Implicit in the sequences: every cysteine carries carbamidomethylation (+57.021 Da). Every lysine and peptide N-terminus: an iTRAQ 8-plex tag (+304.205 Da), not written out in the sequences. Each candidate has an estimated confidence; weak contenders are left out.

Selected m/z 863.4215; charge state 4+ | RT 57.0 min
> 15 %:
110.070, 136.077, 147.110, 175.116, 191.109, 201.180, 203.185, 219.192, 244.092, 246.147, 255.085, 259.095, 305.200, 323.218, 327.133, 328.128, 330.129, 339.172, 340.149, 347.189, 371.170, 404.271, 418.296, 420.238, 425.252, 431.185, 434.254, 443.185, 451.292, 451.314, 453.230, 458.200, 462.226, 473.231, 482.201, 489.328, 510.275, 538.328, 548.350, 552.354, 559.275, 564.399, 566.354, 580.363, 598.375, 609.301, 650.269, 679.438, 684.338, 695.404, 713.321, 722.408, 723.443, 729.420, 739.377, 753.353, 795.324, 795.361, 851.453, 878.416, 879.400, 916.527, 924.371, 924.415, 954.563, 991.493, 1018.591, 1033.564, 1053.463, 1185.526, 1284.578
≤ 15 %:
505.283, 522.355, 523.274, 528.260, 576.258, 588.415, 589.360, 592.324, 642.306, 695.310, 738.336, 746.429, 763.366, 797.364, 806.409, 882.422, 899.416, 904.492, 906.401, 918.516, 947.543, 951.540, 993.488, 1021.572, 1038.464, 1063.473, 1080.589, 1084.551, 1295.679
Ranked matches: {"SMTEESSEVLNQLLDNIYTNWLDK": 0.90}
Modified residues: only the fixed ones | Calculated mass: 3449.7486 Da | Precursor error: -26.5 ppm | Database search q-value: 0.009 | From protein: Peptidase S49 domain-containing protein (Ahy_A01g000265, A0A445EJV1) | Position in protein: 245-268 | Organism: Arachis hypogaea
Interpreted peaks:
- Imm-Y, 136.077
- y1, 451.314
- b2-H2O, 505.283
- y2, 566.354
- y3, 679.438
- b5, 882.422
- b7-H2O, 1038.464
- y6, 1080.589
- b8, 1185.526
- b9, 1284.578

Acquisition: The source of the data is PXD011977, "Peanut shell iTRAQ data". The sample was obtained from Arachis hypogaea. Recorded for this sample: run type: fraction series; material: shell; extract: high-pH reversed-phase peptide fraction; itraq channels: mixed treatment conditions. Enzyme: trypsin. Instrument | TripleTOF 5600.